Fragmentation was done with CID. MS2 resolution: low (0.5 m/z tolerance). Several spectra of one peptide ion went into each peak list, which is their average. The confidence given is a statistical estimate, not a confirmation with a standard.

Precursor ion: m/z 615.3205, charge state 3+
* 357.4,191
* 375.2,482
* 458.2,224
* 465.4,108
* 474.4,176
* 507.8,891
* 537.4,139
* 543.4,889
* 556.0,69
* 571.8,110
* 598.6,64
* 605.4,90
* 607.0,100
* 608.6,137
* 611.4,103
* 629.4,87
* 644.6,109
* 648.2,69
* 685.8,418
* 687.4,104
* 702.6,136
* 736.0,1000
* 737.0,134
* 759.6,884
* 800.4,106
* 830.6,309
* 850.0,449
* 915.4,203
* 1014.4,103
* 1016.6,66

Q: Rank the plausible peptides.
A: MQINAEEVVAGDLVEVK [near certain, 99%]

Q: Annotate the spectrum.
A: y3-18 = 357.4; y3 = 375.2; b8^2 = 458.2; y9^2 = 465.4; y4 = 474.4; b9^2 = 507.8; b10^2 = 543.4; b11^2 = 571.8; b12^2 = 629.4; b13^2 = 685.8; b6 = 687.4; y6 = 702.6; y7 = 759.6; y8 = 830.6; b8 = 915.4; b9 = 1014.4

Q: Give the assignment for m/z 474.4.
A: Ion: y4. m/z: 474.4. Corresponds to the last 4 residues (VEVK), charge 1+.

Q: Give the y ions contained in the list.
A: y3, y4, y6, y7, y8 and y9.